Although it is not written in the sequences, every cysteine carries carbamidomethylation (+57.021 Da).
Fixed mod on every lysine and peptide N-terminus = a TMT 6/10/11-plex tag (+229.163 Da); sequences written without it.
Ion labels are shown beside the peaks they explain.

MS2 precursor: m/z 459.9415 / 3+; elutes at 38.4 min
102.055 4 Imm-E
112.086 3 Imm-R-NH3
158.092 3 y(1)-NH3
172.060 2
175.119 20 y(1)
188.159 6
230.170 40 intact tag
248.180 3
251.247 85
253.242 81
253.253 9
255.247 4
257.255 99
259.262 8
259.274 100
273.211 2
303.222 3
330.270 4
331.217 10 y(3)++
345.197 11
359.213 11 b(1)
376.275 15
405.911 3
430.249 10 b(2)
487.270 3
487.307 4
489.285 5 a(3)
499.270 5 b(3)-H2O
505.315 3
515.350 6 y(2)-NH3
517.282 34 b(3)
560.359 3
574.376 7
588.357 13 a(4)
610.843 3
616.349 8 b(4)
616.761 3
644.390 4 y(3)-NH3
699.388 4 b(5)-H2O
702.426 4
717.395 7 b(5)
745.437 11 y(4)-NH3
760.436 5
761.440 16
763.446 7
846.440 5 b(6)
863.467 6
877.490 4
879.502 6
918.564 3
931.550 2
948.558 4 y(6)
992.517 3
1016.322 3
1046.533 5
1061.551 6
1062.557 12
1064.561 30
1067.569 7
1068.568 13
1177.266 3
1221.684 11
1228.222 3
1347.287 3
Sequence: EASVTEKR, almost certain, 99%
Modified residues: only the fixed ones; Bond coverage: 7 of 7; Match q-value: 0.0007; Source protein: Advillin (MGAL_10B091153, A0A8B6C2D1); Residues: 198-205; Protein's organism: Mytilus galloprovincialis; Neutral mass: 1376.803 Da; Residues whose order the peaks leave open: none

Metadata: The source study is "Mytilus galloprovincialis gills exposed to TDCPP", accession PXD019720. The sample comes from Mytilus galloprovincialis. Experimental condition: run type: fraction series; material: gills; mixed conditions: control, solvent control (acetone) and TDCPP 10 µg/L at 7 and 28 days; extract: high pH reversed-phase peptide fraction; fraction: fraction 3. Proteins were subjected to digestion with trypsin. Instrument of acquisition: LTQ Orbitrap Elite.